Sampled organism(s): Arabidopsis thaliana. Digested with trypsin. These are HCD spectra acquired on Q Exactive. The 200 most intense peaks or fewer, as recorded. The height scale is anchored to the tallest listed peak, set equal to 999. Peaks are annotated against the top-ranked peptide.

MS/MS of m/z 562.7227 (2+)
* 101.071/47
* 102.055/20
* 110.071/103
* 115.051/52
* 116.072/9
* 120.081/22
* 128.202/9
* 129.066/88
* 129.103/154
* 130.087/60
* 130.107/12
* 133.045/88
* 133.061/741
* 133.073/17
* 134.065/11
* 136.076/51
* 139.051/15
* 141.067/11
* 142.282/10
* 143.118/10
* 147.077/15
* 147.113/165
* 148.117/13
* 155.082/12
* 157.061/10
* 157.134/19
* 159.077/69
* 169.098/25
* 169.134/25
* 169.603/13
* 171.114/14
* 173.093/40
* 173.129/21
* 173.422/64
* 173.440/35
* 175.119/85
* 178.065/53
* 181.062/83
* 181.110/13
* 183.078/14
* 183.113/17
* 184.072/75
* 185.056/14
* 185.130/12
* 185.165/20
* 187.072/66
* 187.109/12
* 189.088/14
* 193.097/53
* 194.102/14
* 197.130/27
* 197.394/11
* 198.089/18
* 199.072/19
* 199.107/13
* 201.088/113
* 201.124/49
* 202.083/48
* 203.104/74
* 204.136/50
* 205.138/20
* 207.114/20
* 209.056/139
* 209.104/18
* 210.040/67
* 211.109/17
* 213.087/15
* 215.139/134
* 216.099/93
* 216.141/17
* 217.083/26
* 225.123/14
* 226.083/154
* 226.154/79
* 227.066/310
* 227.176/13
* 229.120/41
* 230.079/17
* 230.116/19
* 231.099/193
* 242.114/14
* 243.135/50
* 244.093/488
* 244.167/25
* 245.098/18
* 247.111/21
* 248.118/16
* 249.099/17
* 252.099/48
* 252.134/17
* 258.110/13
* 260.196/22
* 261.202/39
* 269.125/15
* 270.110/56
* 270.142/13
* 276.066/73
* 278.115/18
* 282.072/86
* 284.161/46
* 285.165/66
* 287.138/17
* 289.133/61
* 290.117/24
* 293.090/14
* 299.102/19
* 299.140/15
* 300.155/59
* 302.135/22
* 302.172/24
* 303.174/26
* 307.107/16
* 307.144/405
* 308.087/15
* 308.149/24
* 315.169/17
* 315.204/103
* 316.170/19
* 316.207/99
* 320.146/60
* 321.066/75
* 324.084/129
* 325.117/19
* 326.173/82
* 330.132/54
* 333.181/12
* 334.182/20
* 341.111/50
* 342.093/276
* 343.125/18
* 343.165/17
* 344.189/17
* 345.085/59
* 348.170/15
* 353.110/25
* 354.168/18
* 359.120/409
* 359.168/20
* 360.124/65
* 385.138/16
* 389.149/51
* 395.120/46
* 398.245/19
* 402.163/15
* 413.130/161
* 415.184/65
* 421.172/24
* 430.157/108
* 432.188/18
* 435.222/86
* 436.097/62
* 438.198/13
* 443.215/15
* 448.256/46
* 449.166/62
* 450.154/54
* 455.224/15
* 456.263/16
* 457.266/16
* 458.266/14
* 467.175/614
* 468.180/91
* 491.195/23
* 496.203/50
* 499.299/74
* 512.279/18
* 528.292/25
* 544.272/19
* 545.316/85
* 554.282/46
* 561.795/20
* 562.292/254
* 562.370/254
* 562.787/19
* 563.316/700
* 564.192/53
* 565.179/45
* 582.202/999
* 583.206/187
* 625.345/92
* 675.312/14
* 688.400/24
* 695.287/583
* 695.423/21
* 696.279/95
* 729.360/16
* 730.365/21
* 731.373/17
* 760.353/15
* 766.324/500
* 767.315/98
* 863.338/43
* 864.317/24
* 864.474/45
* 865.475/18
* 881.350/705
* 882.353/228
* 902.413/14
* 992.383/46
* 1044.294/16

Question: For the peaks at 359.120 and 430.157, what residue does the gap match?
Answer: The two peaks differ by 71.037; this matches alanine (A), residue mass 71.037.

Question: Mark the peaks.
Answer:
y1 +K 147.113
y2 +C[+57.0215] 307.144
y3 +C[+57.0215] 467.175
y4 +D 582.202
y5 +I 695.287
y6 +A 766.324
y7 +D 881.350
b2 +DQ 244.093
b3 +D 359.120
b4 +A 430.157
y1-H2O 129.103
y1-NH3 130.087
y2-H2O 289.133
y2-NH3 290.117
y3-H2O 449.166
y4-H2O 564.192
y4-NH3 565.179
y7-H2O 863.338
y7-NH3 864.317
y8-NH3 992.383
y8-H2O(2+) 496.203
b2-H2O 226.083
b2-NH3 227.066
b3-H2O 341.111
b3-NH3 342.093
b4-NH3 413.130
a2 216.099
a4 402.163
int(AI-CO) 157.134
int(DA-CO) 159.077
int(AI) 185.130
int(DA) 187.072
int(ID-CO) 201.124
int(ID) 229.120
int(DC[+57.0215]) 276.066
int(DAI) 300.155
int(C[+57.0215]C[+57.0215]) 321.066
int(IDC[+57.0215]) 389.149
int(DAID) 415.184
int(DC[+57.0215]C[+57.0215]) 436.097
immonium Q 101.071
immonium C(cam) 133.045
y1-H2O isotope 130.107
y1 isotope 148.117
b2 isotope 245.098
y2 isotope 308.149
b3 isotope 360.124
y3 isotope 468.180
y4 isotope 583.206
y7 isotope 882.353

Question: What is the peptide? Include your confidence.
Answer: DQDAIDC[+57.0215]C[+57.0215]K
Reliability: 99%

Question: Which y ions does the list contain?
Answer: y1, y2, y3, y4, y5, y6 and y7.